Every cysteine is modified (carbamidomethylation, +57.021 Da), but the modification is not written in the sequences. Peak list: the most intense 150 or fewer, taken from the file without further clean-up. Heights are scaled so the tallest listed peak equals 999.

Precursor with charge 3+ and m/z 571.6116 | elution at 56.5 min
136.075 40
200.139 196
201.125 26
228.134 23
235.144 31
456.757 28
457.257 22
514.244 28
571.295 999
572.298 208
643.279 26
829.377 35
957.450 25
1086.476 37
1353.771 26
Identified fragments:
514.244	y4
643.279	y5 +E
829.377	y7 +SV
957.450	y8 +Q
1086.476	y9 +E
228.134	b2 +NL
200.139	a2
Peptide: NLANTLEQSVESHDR
Confidence: fairly confident
Calculated mass: 1711.8125 Da | Precursor mass error: +0.3 ppm | Explained intensity: 21% | Bonds covered: 6 of 14

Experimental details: Sample conditions: organism: Medusavirus; material: purified virus particles; extract: whole virion proteins, tryptic digest; genome: AP018495. The digest was prepared with trypsin. MS used: Q Exactive Plus.